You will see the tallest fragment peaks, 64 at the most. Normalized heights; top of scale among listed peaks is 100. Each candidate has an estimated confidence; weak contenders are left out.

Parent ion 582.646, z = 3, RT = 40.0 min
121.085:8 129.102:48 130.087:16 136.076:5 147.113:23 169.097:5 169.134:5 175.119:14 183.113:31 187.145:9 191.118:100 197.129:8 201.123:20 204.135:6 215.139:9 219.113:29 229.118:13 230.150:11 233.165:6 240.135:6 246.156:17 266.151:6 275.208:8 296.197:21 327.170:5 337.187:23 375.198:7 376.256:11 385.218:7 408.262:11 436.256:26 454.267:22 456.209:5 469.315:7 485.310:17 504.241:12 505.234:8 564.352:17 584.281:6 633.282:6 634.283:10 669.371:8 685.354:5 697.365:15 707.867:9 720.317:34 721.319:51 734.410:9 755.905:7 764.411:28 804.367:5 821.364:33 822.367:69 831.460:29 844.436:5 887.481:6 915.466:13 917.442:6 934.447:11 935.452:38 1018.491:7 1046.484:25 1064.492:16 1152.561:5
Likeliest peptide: AFLDRPSQPTQETKK
Assignment confidence: 0.99
Not ruled out: none
Calculated mass: 1744.9108 Da
Share of listed intensity explained: 33%
Neutral mass: 1744.916 Da
Residues whose order the peaks leave open: A1-F2, D4-Q8, T10-E12
Identified fragments:
191.118,a2+
129.102,y1-H2O+
219.113,b2+
831.460,y7+
764.411,y13++
147.113,y1+
130.087,y1-NH3+
915.466,b8+
376.256,y3+
734.410,y6+
707.867,y12++
275.208,y2+
385.218,int. LDR
755.905,y13-NH3++
887.481,a8+
456.209,int. PTQE
685.354,int. PTQETK

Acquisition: The biological material was derived from Homo sapiens. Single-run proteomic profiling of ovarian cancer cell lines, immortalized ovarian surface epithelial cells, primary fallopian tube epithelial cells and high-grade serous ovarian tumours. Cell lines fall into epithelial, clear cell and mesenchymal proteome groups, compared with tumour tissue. Experimental condition: material: cell line; strain: JHOS2. The proteins underwent trypsin digestion. The experiment used HCD for fragmentation.